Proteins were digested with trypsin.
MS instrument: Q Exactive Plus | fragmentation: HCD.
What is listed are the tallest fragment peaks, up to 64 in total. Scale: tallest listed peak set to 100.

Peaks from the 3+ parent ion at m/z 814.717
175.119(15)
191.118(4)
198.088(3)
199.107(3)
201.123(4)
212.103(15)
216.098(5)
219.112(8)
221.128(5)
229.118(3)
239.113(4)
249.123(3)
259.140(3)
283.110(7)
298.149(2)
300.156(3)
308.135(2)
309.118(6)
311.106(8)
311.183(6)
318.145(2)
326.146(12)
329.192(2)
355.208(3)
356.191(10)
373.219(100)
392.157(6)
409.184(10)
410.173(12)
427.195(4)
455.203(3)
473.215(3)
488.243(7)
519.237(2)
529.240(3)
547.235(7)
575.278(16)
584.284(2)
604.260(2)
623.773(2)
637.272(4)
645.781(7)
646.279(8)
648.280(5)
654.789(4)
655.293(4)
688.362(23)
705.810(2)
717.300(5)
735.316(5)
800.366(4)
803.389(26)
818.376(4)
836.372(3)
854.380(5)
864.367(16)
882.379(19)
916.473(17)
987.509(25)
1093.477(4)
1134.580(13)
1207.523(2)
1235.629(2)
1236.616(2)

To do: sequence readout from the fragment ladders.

From precursor m/z 814.717 and charge 3+, the neutral mass comes to 2441.129 Da.

y series, reading in from the C-terminus, initial value water plus a proton (19.018):
y1 175.119: +156.101 = R
y3 373.219: +198.100 = a gap consistent with P + T
y4 488.243: +115.024 = D
y5 575.278: +87.035 = S
y6 688.362: +113.084 = L/I
y7 803.389: +115.027 = D
y8 916.473: +113.084 = L/I
y9 987.509: +71.036 = A
y10 1134.580: +147.071 = F
y11 1235.629: +101.049 = T
Subtracting the last y ion from MH+: 1206.51 = a gap of unknown composition

b-ion ladder, read starting at the N-terminus, from a single proton (1.007):
b2 311.106: +310.099 = a gap consistent with M(+15.99) + Y
b3 410.173: +99.067 = V
b4 547.235: +137.062 = H
b5 648.280: +101.045 = T
b6 735.316: +87.036 = S
b7 882.379: +147.063 = F
b9 1093.477: +211.098 = a gap consistent with N + P
b10 1207.523: +114.046 = N

Result: <310.099>VHTSF<211.098>NTFALDLSD<198.100>R, incomplete where a mass is shown. L = Leu or Ile.

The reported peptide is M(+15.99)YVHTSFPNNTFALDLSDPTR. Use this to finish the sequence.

M(+15.99)Y accounts for the 310.099 gap (calc. 310.099).
PN accounts for the 211.098 gap (calc. 211.096).
PT accounts for the 198.100 gap (calc. 198.100).
Calculated mass 2441.132 Da; observed 2441.129 Da.

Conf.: 99%
Assigned peaks: 175.119 y(1); 191.118 internal-FA-CO; 198.088 internal-NT-H2O; 199.107 internal-PT; 201.123 internal-LS; 212.103 internal-PN; 216.098 internal-NT; 219.112 internal-FA; 221.128 internal-TF-CO; 229.118 internal-LD; 239.113 internal-HT; 249.123 internal-TF; 259.140 y(2)-NH3; 283.110 a(2); 300.156 internal-ALD; 308.135 internal-HTS-H2O; 311.106 b(2); 326.146 internal-HTS; 355.208 y(3)-H2O; 356.191 y(3)-NH3; 373.219 y(3); 410.173 b(3); 427.195 internal-PNNT; 473.215 internal-HTSF; 488.243 y(4); 519.237 a(4); 547.235 b(4); 575.278 y(5); 584.284 b(5)-CH4SO; 604.260 b(10)^2+; 645.781 b(11)-H2O^2+; 646.279 b(11)-NH3^2+; 648.280 b(5); 654.789 b(11)^2+; 655.293 b(11)^2+ isotope; 688.362 y(6); 717.300 b(6)-H2O; 735.316 b(6); 803.389 y(7); 854.380 a(7); 864.367 b(7)-H2O; 882.379 b(7); 916.473 y(8); 987.509 y(9); 1093.477 b(9); 1134.580 y(10); 1207.523 b(10); 1235.629 y(11)